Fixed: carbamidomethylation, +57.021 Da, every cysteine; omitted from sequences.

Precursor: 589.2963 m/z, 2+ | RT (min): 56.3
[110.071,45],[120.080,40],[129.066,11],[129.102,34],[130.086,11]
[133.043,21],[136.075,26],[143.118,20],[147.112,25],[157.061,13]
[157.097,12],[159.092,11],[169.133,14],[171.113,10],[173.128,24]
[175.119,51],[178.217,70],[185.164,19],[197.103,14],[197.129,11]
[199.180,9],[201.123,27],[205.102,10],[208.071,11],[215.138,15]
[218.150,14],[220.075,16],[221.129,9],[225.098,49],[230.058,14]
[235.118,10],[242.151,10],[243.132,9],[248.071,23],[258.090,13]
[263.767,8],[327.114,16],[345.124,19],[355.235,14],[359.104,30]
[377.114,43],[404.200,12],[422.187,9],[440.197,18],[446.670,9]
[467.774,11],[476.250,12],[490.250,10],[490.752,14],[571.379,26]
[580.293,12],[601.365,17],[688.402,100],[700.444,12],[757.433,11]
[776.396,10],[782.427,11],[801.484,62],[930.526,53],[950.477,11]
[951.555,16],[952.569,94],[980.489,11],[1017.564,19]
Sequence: CSEISAELIR, 0.99
PTMs: only the fixed ones
Chemical formula: C48H84N14O18S
Calculated mass: 1176.5809 Da
Bonds covered: 6 of 9
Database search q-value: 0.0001
Taxon: Homo sapiens
Matched peaks:
a1	133.043
y1	175.119
a2	220.075
b2-H2O	230.058
b2	248.071
b3-H2O	359.104
b3	377.114
parent-H2O²⁺	580.293
y5	601.365
y6	688.402
y7	801.484
y8	930.526
y9	1017.564

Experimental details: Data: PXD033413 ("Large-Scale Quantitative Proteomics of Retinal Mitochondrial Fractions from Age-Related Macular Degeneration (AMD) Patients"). Organism(s): Homo sapiens. Sample conditions: material: retinal pigment epithelium, organelle-enriched fraction; clinical group: early AMD (Minnesota Grading System stage 2). Digestion protease: trypsin. Spectra were acquired on Orbitrap Fusion Lumos.